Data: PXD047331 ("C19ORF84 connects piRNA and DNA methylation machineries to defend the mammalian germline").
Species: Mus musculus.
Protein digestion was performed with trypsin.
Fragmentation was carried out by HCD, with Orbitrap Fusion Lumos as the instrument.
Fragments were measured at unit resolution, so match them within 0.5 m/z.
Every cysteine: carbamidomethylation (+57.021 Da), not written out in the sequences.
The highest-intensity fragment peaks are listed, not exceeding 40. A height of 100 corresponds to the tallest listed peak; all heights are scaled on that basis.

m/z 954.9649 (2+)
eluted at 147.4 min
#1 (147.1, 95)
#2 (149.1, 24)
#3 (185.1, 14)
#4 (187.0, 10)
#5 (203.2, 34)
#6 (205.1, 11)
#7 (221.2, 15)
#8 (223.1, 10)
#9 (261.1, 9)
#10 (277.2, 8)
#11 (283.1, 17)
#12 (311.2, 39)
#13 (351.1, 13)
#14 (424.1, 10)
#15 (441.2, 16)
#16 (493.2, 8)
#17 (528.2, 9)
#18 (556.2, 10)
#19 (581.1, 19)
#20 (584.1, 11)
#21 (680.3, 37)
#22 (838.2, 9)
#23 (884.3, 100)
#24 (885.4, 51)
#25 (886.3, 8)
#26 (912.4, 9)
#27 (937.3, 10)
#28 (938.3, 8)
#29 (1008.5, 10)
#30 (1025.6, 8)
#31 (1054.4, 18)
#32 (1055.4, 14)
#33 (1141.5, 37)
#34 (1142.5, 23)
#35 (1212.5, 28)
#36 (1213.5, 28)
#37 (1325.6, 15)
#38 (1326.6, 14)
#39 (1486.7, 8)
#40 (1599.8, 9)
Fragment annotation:
- 205.1: y1+ +W
- 441.2: y3+ +HV
- 528.2: y4+ +S
- 884.3: y7+ +PCV
- 1054.4: y9+ +GI
- 1141.5: y10+ +S
- 1212.5: y11+ +A
- 1325.6: y12+ +L
- 311.2: b2+ +YF
- 424.1: b3+ +L
- 584.1: b4+ +C
- 912.4: b8+
- 1025.6: b9+ +I
- 187.0: y1-H2O+
- 283.1: a2+
- 556.2: a4+
- 885.4: y7+ 13C
- 1055.4: y9+ 13C
- 1142.5: y10+ 13C
- 1326.6: y12+ 13C
Potential peptides:
#1 YFLCLASGIPCVSHVW (almost certain)
Chemical formula: C89H129N21O22S2
Mass error: +4.7 ppm
Matched intensity: 54%
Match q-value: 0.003
Termini: one end was not made by the enzyme
Residues whose order the peaks leave open: Y1-F2, P10-V12, H14-V15